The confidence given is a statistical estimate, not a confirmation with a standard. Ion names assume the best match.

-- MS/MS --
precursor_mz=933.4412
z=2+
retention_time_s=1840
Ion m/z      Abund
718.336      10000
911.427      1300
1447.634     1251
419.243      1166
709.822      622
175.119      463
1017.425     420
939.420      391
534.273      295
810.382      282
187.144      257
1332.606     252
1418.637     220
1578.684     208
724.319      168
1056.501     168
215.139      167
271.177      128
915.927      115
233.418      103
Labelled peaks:
718.336	y11++
1447.634	b12
419.243	y3
709.822	y11-NH3++
175.119	y1
939.420	y7
534.273	y4
810.382	y6
187.144	a2
1332.606	b11
1418.637	y11-NH3
1578.684	b13
724.319	b12++
1056.501	b9
215.139	b2
271.177	y2-NH3
Best candidate: TLTDPQRDEFEDMLR
How sure: very high
Mods: none
Calculated monoisotopic mass: 1864.8625 Da
Mass error: +2.8 ppm

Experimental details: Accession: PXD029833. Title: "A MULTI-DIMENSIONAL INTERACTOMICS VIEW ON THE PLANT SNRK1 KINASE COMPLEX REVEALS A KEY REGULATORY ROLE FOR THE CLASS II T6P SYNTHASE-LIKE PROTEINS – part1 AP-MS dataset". The sample is from Arabidopsis thaliana. The proteins underwent trypsin digestion.